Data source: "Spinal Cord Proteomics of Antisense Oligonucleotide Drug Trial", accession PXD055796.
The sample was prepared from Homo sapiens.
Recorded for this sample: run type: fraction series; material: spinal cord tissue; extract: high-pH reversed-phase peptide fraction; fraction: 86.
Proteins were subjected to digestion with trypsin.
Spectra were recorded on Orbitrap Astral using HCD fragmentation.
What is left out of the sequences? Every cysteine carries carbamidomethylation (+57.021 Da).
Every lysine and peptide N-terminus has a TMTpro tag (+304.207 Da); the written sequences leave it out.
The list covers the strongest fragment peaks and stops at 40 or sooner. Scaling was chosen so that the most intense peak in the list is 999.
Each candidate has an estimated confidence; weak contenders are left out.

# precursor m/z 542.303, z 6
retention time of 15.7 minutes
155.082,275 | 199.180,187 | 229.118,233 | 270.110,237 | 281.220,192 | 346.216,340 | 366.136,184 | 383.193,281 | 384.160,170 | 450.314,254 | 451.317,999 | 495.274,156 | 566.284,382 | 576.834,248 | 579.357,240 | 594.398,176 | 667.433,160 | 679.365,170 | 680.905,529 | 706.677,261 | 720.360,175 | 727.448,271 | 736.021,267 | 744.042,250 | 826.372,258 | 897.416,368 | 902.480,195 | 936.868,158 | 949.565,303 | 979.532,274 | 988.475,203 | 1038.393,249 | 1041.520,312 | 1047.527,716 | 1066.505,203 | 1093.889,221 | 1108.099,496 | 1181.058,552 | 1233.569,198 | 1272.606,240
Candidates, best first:
#1 ITFTGEADQAPGVEPGDIVLLLQEK (prob. 60%)
#2 other (prob. 40%)
Observed mass: 3247.774 Da
Assignments: y1 = 451.317